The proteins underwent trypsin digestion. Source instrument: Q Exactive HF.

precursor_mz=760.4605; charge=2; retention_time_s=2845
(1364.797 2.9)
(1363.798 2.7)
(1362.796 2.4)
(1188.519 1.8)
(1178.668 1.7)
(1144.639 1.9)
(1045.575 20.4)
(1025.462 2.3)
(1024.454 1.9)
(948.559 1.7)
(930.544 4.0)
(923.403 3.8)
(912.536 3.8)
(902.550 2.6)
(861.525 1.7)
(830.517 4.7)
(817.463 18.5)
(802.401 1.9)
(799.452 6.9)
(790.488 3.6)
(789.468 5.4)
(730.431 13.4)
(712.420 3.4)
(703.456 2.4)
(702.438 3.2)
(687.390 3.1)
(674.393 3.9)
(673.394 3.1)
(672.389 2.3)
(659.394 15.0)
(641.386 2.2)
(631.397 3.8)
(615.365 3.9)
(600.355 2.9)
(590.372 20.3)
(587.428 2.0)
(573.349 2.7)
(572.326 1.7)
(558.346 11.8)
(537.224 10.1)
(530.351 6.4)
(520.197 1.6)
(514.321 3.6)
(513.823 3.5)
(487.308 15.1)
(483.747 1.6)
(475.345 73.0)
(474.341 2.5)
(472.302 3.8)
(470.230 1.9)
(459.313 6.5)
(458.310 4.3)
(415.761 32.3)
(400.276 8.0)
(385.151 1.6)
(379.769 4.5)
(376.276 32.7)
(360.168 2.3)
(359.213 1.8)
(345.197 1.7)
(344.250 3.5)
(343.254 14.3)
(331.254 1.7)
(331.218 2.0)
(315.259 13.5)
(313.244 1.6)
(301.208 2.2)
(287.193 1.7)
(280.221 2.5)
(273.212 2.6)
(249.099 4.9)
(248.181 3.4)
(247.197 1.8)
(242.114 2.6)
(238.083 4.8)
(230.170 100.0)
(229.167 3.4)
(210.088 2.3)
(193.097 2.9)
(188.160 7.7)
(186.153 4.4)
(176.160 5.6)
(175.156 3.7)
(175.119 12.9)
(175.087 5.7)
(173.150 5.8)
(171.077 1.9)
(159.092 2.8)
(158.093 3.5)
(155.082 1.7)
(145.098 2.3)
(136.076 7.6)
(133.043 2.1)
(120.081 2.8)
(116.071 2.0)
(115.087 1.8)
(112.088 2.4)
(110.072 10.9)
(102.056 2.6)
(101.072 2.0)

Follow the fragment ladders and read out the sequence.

For the precursor at m/z 760.4605 in charge state 2+, the neutral mass is 1518.906 Da.

y series, C-terminal end first, starting from the mass of water plus a proton (19.018):
y1 376.276: +357.258 = K(+229.16)
y2 475.345: +99.069 = V
y3 590.372: +115.027 = tentatively D
y4 703.456: +113.084 = L/I
y5 790.488: +87.032 = S
y6 861.525: +71.037 = A
What remains between the final y ion and the whole peptide (MH+)? 658.39 = residues not identified by this step

With a proton (1.007) as the starting point, the b ladder from the N-terminus reads:
b1 343.254: +342.247 = L/I with the terminal +229.16
b2 400.276: +57.022 = G
b3 487.308: +87.032 = S
b4 558.346: +71.038 = A
b5 659.394: +101.048 = T
b6 730.431: +71.037 = A
b7 817.463: +87.032 = S
b8 930.544: +113.081 = L/I
b9 1045.575: +115.031 = tentatively D
b10 1144.639: +99.064 = V
From the last b ion up to MH+ less water: 357.26 = K(+229.16)

From these steps alone: (+229.16)-LGSATASL[115.031 Da]VK(+229.16). L = Leu or Ile.

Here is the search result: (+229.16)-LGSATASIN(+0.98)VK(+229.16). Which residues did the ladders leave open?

The gap of 115.031 is N(+0.98), calculated 115.027.
Total: 1518.902 Da calculated, 1518.906 Da from the precursor.

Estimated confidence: very high, 99%
Peak assignments: 376.276: y1 +K(+229.16); 475.345: y2 +V; 590.372: y3 +N(+0.98); 703.456: y4 +I; 790.488: y5 +S; 861.525: y6 +A; 343.254: b1 +(+229.16)-L; 400.276: b2 +G; 487.308: b3 +S; 558.346: b4 +A; 659.394: b5 +T; 730.431: b6 +A; 817.463: b7 +S; 930.544: b8 +I; 1045.575: b9 +N(+0.98); 1144.639: b10 +V; 573.349: y3-NH3; 641.386: b5-H2O; 712.420: b6-H2O; 799.452: b7-H2O; 912.536: b8-H2O; 315.259: a1; 459.313: a3; 530.351: a4; 631.397: a5; 702.438: a6; 789.468: a7; 902.550: a8; 230.170: cleaved tag